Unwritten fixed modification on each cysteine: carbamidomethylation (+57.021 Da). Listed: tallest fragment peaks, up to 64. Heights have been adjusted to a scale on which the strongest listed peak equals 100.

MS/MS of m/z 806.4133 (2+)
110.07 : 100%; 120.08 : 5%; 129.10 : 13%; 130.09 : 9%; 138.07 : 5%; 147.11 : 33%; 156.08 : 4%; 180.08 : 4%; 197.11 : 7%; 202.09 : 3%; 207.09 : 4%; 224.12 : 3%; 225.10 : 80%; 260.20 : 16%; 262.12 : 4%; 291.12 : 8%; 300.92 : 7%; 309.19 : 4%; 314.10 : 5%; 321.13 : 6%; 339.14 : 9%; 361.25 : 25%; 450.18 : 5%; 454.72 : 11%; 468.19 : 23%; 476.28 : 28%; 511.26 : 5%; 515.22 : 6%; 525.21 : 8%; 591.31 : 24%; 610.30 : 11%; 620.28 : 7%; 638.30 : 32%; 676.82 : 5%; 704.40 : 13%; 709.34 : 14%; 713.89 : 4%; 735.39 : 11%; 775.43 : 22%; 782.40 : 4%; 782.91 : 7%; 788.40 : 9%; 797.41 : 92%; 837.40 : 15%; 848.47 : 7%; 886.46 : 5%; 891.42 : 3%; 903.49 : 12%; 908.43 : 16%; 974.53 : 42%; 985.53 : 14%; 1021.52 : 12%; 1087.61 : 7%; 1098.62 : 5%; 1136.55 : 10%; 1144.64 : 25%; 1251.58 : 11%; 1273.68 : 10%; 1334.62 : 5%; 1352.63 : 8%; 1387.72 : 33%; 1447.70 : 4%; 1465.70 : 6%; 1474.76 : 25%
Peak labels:
mz,ion
147.11,y(1) +K
260.20,y(2) +L
361.25,y(3) +T
476.28,y(4) +D
591.31,y(5) +D
704.40,y(6) +I
775.43,y(7) +A
903.49,y(8) +Q
974.53,y(9) +A
1087.61,y(10) +I
1144.64,y(11) +G
1273.68,y(12) +E
1387.72,y(13) +N
1474.76,y(14) +S
225.10,b(2) +HS
339.14,b(3) +N
468.19,b(4) +E
525.21,b(5) +G
638.30,b(6) +I
709.34,b(7) +A
837.40,b(8) +Q
908.43,b(9) +A
454.72,b(9)^2
1021.52,b(10) +I
511.26,b(10)^2
1136.55,b(11) +D
1251.58,b(12) +D
1352.63,b(13) +T
676.82,b(13)^2
1465.70,b(14) +L
129.10,y(1)-H2O
130.09,y(1)-NH3
886.46,y(8)-NH3
207.09,b(2)-H2O
321.13,b(3)-H2O
450.18,b(4)-H2O
620.28,b(6)-H2O
1334.62,b(13)-H2O
1447.70,b(14)-H2O
197.11,a(2)
610.30,a(6)
797.41,p-H2O^2
202.09,internal SN
110.07,immonium H
Shortlist:
#1 HSNEGIAQAIDDTLK 0.99
Mods: none; Molecular formula: C67H110N20O26; Calculated monoisotopic mass: 1610.7900 Da; Error: +13.7 ppm; Bonds covered: 14 of 14; Protein: Septation ring formation regulator EzrA (ezrA, A0AAW8RAJ8); Residues: 515-529; Species: Carnobacterium divergens; Measured neutral mass: 1610.812 Da; Residues the ladder does not order: none
Apparently also in the isolation window: ADEQAIHIFGENLR (2+), giving b(5) 515.22, y(6) 735.39, y(7) 848.47, y(8) 985.53, y(9) 1098.62

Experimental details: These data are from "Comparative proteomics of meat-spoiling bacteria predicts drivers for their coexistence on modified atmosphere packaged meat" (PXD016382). Sample details: material: bacterial cells; medium: meat simulation medium; time: exponential growth phase. Enzymatic digestion was performed using trypsin. Acquired on Q Exactive HF-X with HCD.